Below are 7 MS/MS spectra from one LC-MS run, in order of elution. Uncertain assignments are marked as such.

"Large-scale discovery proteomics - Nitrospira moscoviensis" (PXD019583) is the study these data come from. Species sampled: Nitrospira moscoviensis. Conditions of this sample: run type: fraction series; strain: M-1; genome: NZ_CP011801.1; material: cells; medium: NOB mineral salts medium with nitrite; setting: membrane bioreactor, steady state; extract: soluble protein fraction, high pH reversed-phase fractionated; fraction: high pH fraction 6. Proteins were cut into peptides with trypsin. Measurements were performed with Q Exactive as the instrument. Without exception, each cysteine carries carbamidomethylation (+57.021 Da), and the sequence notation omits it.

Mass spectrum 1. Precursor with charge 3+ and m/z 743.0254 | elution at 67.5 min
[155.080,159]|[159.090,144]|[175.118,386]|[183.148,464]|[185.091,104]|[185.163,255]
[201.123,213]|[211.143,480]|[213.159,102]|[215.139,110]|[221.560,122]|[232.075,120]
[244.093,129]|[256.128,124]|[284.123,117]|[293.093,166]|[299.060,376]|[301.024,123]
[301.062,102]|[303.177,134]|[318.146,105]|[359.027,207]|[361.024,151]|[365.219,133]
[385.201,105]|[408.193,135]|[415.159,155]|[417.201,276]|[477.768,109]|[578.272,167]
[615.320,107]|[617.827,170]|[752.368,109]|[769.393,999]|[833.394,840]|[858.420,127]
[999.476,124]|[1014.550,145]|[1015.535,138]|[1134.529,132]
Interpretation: SSSFSLSVSPIATEPGTGAM[Oxidation]QR picked at isotope +1
Certainty: tentative
Interpreted peaks: y1 175.118, b3-H2O 244.093, internal PGT 256.128, internal EPG 284.123, y2 303.177, y8-CH4SO^2 385.201, y8-H2O^2 408.193, y8^2 417.201, y5 578.272, y6-CH4SO 615.320, y8-CH4SO 769.393, y8 833.394, y11 1134.529

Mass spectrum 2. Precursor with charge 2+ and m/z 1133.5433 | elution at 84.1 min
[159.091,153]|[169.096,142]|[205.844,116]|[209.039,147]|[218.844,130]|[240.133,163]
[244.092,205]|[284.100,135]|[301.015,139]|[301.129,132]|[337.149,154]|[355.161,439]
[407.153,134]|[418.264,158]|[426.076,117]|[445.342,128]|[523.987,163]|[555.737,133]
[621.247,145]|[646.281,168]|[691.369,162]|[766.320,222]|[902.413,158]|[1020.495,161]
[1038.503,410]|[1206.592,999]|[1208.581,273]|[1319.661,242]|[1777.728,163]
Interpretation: WNPAADQYLPAPYSSADLTGK picked at isotope +1
Certainty: fairly confident
Interpreted peaks: W immonium 159.091, internal PA 169.096, internal PAA 240.133, internal DQ 244.092, b2-NH3 284.100, b2 301.129, internal PAAD 355.161, internal DQY 407.153, y4 418.264, internal PYSSAD 621.247, internal PAADQY 646.281, y7 691.369, b7-NH3 766.320, y10-H2O 1020.495, y10 1038.503, y12 1206.592, y13 1319.661

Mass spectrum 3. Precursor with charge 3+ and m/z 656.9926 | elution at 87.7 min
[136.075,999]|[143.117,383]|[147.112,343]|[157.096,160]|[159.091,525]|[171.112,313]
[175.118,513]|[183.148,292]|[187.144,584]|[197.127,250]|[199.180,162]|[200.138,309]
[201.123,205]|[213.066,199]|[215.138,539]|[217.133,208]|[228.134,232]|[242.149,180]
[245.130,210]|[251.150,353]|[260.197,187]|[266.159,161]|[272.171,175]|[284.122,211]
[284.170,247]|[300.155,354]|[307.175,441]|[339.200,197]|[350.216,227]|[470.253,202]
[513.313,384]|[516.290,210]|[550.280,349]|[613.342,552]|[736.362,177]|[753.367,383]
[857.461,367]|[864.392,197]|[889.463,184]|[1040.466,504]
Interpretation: ELRDFYTDAPFPPFPR picked at isotope +1
Certainty: fairly confident
Interpreted peaks: Y immonium 136.075, y1 175.118, a2 215.138, y2 272.171, internal DAP 284.122, y5^2 307.175, y4 516.290, y5 613.342, y7 857.461, b8 1040.466

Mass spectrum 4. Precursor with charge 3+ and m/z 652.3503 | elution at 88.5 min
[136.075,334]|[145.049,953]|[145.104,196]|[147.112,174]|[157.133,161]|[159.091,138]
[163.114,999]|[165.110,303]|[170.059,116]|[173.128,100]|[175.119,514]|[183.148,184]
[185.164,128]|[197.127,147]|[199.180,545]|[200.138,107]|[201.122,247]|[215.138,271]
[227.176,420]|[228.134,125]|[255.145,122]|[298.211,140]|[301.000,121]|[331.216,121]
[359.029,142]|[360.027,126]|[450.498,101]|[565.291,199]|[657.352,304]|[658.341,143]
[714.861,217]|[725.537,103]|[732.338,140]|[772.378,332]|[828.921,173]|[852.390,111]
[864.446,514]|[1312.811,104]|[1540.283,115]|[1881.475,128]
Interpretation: LLALDDALPIMQEAERR picked at isotope +1
Certainty: confident
Interpreted peaks: y1 175.119, a2 199.180, b2 227.176, b3 298.211, y2 331.216, y9^2 565.291, y11^2 657.352, y12^2 714.861, y13^2 772.378, y14^2 828.921, y15^2 864.446

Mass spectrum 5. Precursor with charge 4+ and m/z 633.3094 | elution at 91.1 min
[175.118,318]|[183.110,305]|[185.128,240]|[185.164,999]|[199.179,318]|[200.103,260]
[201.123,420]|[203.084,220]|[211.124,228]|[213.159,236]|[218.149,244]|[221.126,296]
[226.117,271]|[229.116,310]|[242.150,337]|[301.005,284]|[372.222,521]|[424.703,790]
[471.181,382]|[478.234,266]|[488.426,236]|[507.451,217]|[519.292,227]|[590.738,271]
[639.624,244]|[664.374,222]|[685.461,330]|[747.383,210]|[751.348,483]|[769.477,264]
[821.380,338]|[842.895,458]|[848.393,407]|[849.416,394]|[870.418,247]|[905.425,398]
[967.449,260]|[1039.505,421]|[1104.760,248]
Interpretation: VFKIDDYSAMAIAGAAGPCIEMAK picked at isotope +1
Certainty: fairly confident
Interpreted peaks: internal AGA 200.103, y2-NH3 201.123, y2 218.149, internal AGP 226.117, internal IAG 242.150, y7^2 424.703, y4 478.234, y6 751.348, y7 848.393, y8 905.425, b9 1039.505

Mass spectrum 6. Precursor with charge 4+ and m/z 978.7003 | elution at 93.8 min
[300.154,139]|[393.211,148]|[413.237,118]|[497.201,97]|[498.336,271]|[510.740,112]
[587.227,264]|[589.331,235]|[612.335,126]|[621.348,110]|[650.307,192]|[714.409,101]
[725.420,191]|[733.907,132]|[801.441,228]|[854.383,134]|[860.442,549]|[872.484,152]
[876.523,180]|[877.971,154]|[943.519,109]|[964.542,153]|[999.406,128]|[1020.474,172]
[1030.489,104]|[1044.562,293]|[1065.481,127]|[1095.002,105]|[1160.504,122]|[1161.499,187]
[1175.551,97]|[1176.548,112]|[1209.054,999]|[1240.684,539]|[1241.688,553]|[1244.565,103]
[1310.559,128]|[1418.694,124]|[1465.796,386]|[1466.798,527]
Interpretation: FSFDPEKDVMNLAPMESGERPDTSPICPITEASSR picked at isotope +1
Certainty: fairly confident
Interpreted peaks: b4 497.201, y9^2 510.740, y6 650.307, y8 860.442, y9 1020.474, y19^2 1030.489, b9 1065.481, y20^2 1095.002, y22^2 1209.054, y23^2 1244.565, b11 1310.559, y13 1418.694

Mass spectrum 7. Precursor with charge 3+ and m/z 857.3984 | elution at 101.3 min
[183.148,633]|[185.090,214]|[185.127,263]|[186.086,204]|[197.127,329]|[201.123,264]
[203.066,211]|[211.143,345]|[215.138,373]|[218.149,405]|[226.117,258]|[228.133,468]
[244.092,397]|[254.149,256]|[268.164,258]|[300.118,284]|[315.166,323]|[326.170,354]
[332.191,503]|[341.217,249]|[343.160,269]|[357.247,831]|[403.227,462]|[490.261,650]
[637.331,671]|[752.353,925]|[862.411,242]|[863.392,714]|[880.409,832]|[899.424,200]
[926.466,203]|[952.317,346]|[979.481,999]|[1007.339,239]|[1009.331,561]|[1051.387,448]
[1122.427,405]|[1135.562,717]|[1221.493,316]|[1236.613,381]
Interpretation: VAPAGSATDADIVITGVVQDFSANAK + an iron(III) ion in place of three protons (+52.911 Da) (site open)
Certainty: fairly confident
Interpreted peaks: internal AN 186.086, internal IT-H2O 197.127, y2-NH3 201.123, internal IT 215.138, y2 218.149, internal PAG 226.117, internal VQ 228.133, internal QD 244.092, b3 268.164, y3-NH3 315.166, y3 332.191, internal VQD 343.160, y4 403.227, y5 490.261, y6 637.331, y7 752.353, y8-H2O 862.411, y8-NH3 863.392, y8 880.409, y9 979.481, b11 1009.331, b12 1122.427, y11 1135.562, b13 1221.493, y12 1236.613